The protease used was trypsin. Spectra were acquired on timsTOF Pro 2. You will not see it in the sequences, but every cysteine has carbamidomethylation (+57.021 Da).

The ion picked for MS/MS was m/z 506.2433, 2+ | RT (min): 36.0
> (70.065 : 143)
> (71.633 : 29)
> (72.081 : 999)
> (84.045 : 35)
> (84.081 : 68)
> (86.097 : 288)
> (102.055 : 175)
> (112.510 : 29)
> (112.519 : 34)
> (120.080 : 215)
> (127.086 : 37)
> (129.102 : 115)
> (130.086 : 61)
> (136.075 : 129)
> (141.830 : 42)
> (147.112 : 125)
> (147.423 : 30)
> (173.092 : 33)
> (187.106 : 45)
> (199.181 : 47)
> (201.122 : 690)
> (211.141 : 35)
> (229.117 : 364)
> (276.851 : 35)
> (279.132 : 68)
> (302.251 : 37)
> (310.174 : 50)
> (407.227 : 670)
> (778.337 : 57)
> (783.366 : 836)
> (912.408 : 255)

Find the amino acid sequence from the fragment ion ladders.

Neutral precursor mass: 1010.472 Da, from m/z 506.2433 at charge 2+.

Reading from the C-terminal end, the y series starts at water plus a proton (19.018):
y1 147.112: +128.094 = K
y2 310.174: +163.062 = Y
y3 407.227: +97.053 = P
y(n) 783.366: +376.139 = a gap, not read here
y(n) 912.408: +129.042 = E
Whole peptide (MH+) minus the last y ion: 99.07 = V

Reading, N- to C-terminus: VE[376.139]PYK (unresolved stretches are given as masses).

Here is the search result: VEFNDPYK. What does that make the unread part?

FND accounts for the 376.139 gap (calc. 376.138).
The peptide's calculated mass is 1010.471 Da.

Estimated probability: 98%
Peak labels: y1 = 147.112 | y2 = 310.174 | y3 = 407.227 | y6 = 783.366 | y7 = 912.408 | b2 = 229.117 | y1-H2O = 129.102 | y1-NH3 = 130.086 | a2 = 201.122 | imm(P) = 70.065 | imm(V) = 72.081 | imm(E-H2O) = 84.045 | imm(K-NH3) = 84.081 | imm(E) = 102.055 | imm(F) = 120.080 | imm(Y) = 136.075